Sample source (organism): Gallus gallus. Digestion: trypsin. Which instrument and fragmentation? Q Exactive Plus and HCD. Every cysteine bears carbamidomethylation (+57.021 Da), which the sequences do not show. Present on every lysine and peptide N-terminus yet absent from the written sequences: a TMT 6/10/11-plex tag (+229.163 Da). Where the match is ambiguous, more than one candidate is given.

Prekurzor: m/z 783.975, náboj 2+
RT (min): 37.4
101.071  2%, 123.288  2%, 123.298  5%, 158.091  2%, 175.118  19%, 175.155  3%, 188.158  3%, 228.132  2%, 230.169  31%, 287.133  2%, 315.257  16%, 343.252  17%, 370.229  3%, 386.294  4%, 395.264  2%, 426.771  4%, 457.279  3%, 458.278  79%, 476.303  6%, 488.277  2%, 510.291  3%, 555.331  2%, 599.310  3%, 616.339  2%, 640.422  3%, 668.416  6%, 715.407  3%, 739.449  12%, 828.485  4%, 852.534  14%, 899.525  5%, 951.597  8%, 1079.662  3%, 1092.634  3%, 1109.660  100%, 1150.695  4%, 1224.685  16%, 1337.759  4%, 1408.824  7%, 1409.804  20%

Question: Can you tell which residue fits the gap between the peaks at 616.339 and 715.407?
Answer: The peaks are 99.068 apart, matching valine (V) with residue mass 99.068.

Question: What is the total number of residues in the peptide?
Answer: The peptide has 12 residues.

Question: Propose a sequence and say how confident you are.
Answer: IDPLALVQAIER
Assignment confidence: 0.99

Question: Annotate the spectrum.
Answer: y1 (175.12), y4 (488.28), y5 (616.34), y6 (715.41), y7 (828.49), y8 (899.53), y10 (1109.66), y11 (1224.69), b1 (343.25), b2 (458.28), b3 (555.33), b4 (668.42), b5 (739.45), b6 (852.53), b7 (951.60), b8 (1079.66), b9 (1150.70), y1-NH3 (158.09), y2-NH3 (287.13), y5-NH3 (599.31), y10-NH3 (1092.63), a1 (315.26), a4 (640.42), int VQ (228.13), int PLAL (395.26), imm. Q (101.07), cleaved tag (230.17)

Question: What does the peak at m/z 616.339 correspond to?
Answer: The signal at m/z 616.339 is annotated y5: the last 5 residues (QAIER), charge 1+.

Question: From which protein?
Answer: E3 ubiquitin-protein ligase (TRIP12, A0A8V0ZV74), residues 1362 to 1373.

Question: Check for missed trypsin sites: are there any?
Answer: There are none.